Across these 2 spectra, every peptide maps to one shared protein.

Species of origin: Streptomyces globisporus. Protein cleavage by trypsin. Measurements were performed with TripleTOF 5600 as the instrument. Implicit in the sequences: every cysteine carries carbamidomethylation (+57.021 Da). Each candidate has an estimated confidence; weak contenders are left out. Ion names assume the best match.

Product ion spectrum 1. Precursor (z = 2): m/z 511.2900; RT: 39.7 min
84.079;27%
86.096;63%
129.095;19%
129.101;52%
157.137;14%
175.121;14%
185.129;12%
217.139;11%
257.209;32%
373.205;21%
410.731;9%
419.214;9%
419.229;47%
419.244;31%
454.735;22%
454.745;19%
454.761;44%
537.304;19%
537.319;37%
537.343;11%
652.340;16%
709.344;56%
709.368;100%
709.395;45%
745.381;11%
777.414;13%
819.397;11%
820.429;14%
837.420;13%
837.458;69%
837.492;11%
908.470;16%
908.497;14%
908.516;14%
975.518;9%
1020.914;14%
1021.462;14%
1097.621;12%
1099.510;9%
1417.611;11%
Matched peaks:
ion	m/z
y1 +R	175.121
y4 +AYK	537.319
y5 +D	652.340
y6 +G	709.368
y7 +K	837.458
y7 2+	419.229
y8 +A	908.497
y8 2+	454.745
b2 +IA	185.129
y7-NH3	820.429
imm L/I	86.096
Hits:
1) IAKGDAYKR | 90%

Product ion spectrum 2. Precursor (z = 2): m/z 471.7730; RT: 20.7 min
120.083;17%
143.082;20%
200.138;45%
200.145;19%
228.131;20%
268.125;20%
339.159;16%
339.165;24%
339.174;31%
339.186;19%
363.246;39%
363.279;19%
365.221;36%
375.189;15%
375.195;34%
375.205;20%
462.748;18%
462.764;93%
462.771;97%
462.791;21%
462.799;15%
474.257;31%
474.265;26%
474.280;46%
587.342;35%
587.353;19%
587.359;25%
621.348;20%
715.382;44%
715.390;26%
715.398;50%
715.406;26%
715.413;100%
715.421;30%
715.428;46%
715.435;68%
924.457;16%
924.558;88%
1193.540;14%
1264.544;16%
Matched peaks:
ion	m/z
y3 +AER	375.195
y4 +V	474.265
y5 +L	587.353
y7 +GA	715.413
b2 +QV	228.131
b3-NH3	268.125
b4-NH3	339.165
a2	200.138
precursor-H2O 2+	462.764
Hits:
1) QVGALVAER | 99%

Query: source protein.
Large ribosomal subunit protein uL18 (rplR, A0A927GNL9).

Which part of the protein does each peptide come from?
IAKGDAYKR (7-15), QVGALVAER (83-91).

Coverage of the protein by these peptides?
Sequence coverage: 18/127 residues, 14%.